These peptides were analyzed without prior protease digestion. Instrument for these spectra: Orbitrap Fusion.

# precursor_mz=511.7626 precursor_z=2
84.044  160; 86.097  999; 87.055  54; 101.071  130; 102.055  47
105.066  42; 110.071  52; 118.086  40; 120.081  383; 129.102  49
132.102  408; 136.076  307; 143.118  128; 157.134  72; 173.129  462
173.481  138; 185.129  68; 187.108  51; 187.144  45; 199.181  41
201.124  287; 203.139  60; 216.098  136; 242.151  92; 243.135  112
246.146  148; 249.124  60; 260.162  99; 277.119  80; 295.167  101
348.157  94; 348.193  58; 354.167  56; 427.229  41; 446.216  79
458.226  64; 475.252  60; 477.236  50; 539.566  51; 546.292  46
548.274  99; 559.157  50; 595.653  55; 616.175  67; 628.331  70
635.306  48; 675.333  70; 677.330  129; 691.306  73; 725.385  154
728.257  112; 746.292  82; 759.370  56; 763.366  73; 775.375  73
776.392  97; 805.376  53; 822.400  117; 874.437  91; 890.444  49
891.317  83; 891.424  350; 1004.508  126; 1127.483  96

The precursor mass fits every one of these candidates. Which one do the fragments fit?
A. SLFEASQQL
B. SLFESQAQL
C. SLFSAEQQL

The answer is A. Counting the matched b and y ions gives 13 for A, 10 for B and 9 for C.

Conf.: secure
Fragment matches: 84.044 = immonium E-H2O, 86.097 = immonium L/I, 101.071 = immonium Q, 102.055 = immonium E, 120.081 = immonium F, 132.102 = y1, 173.129 = a2, 201.124 = b2, 216.098 = int SQ, 242.151 = y2-H2O, 243.135 = y2-NH3, 249.124 = int FE-CO, 260.162 = y2, 277.119 = int FE, 348.157 = int FEA, 348.193 = b3, 458.226 = y4-NH3, 475.252 = y4, 477.236 = b4, 546.292 = y5, 548.274 = b5, 635.306 = b6, 675.333 = y6, 763.366 = b7, 805.376 = y7-NH3, 822.400 = y7, 891.424 = b8